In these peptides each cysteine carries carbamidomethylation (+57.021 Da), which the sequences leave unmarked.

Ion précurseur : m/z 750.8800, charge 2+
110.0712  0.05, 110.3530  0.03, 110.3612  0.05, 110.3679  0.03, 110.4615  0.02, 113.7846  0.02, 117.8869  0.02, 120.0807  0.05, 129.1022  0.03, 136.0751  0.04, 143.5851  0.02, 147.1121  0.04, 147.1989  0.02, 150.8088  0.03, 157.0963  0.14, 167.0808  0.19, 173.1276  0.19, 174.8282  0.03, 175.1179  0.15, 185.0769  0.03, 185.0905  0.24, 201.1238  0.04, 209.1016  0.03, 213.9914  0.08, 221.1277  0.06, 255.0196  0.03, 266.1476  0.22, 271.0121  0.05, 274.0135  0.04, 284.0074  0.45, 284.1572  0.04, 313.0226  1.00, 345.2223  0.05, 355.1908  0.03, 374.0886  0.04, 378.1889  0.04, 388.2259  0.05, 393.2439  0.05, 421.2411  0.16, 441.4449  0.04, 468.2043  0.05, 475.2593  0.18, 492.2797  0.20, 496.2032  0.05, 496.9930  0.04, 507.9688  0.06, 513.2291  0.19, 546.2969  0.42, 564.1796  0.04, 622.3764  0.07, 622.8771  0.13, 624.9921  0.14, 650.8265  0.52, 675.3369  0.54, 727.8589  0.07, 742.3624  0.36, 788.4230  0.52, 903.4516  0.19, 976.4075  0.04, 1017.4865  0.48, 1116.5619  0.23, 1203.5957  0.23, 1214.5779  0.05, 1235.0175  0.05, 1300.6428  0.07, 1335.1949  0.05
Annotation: 175.1179 -> y1 | 388.2259 -> y3 | 475.2593 -> y4 | 546.2969 -> y5 | 675.3369 -> y6 | 788.4230 -> y7 | 903.4516 -> y8 | 1017.4865 -> y9 | 1116.5619 -> y10 | 1203.5957 -> y11 | 1300.6428 -> y12 | 650.8265 -> y12++ | 201.1238 -> b2 | 173.1276 -> a2 | 742.3624 -> p-NH3++ | 157.0963 -> int. PS-CO | 167.0808 -> int. PS-H2O | 185.0905 -> int. PS | 266.1476 -> int. PSV-H2O | 284.1572 -> int. PSV | 513.2291 -> int. PSVND
Peptide call: SLPSVNDIEASVNR - 99%
Formula: C62H105N19O24 | Calculated mass: 1499.7580 Da | Precursor error: -8.3 ppm | Taxon: Homo sapiens | Precursor neutral mass: 1499.745 Da

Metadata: Organism of origin: Homo sapiens. The proteins underwent trypsin digestion. Note that fragmentation was by HCD.